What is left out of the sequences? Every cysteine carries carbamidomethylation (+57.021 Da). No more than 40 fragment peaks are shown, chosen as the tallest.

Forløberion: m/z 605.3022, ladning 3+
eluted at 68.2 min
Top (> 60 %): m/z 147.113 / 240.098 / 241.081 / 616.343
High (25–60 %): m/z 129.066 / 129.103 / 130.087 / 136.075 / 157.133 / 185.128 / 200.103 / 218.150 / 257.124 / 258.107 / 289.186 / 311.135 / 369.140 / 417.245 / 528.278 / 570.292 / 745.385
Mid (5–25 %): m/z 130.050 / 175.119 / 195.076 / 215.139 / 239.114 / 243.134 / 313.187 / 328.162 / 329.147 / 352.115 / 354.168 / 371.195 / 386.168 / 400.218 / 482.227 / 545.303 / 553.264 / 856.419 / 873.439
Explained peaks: y1 = 147.113, y2 = 218.150, y3 = 289.186, y4 = 417.245, y5 = 545.303, y6 = 616.343, y7 = 745.385, y8 = 873.439, b2 = 185.128, b3 = 313.187, b5 = 570.292, y1-H2O = 129.103, y1-NH3 = 130.087, y4-NH3 = 400.218, y5-NH3 = 528.278, y8-NH3 = 856.419, b5-NH3 = 553.264, a2 = 157.133, internal AQ = 200.103, internal EL-CO = 215.139, internal QE-H2O = 240.098, internal EL = 243.134, internal QQ = 257.124, internal QE = 258.107, internal QEA-H2O = 311.135, internal AQQ = 328.162, internal QEA = 329.147, internal QEL = 371.195, internal QQE = 386.168
Leading candidate: ALQQELEEQEAQQAAK, probability 99%
Modifications: none
Calculated monoisotopic mass: 1812.8854 Da
Precursor mass error: -0.3 ppm
Intensity explained: 75%
Cleavages seen: 11 of 15
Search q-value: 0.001
Stretches of unproven order: A1-L2, Q4-E5, L6-E8

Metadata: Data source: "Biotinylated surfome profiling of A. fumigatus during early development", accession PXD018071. The biological material was derived from Aspergillus fumigatus CEA10. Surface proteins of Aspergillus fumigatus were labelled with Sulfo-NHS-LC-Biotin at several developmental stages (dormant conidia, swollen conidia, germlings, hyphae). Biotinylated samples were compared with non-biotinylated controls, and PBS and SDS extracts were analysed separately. Recorded for this sample: strain: CEA10; extract: SDS buffer extract. Enzyme used for proteolysis: trypsin. Spectra from Q Exactive HF.